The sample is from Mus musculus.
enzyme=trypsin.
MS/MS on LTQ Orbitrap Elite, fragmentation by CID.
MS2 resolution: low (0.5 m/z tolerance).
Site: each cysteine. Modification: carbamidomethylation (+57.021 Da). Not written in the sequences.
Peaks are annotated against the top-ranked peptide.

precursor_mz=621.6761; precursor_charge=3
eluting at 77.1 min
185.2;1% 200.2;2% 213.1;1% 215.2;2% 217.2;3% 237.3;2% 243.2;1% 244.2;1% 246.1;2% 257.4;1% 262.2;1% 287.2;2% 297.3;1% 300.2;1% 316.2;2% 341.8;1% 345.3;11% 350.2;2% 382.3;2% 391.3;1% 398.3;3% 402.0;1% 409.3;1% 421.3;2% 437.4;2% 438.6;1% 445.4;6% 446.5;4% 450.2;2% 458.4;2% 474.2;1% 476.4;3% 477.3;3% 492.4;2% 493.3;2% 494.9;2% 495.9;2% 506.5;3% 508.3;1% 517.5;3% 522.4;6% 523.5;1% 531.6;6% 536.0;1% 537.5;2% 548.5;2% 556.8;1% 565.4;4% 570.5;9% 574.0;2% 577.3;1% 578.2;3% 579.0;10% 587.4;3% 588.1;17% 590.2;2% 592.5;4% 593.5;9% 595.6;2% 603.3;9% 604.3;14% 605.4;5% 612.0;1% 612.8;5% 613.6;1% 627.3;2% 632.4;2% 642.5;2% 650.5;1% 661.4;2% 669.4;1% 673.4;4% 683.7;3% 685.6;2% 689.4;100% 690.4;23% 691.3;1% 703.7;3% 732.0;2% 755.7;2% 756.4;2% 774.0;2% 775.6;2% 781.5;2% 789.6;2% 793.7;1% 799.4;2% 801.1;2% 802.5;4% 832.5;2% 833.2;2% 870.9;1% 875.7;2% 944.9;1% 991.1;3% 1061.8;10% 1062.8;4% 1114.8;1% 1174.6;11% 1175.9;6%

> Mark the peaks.
345.3 = y6(2+) | 445.4 = y4 | 495.9 = b9(2+) | 548.5 = b5 | 579.0 = b11-H2O(2+) | 588.1 = b11(2+) | 592.5 = y5 | 689.4 = y6 | 690.4 = y6 13C | 802.5 = y7 | 832.5 = y15(2+) | 875.7 = b8 | 1061.8 = b10 | 1062.8 = b10 13C | 1174.6 = b11

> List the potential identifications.
AQGYKLTIDALPFQAAR
Match confidence: 99%
Other possibilities: none close

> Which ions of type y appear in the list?
y4, y5, y6, y7 and y15.

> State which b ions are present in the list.
b5, b8, b9, b10 and b11.

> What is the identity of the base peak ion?
The ion y6 gives the peak at m/z 689.4; it corresponds to the last 6 residues (PFQAAR), charge 1+.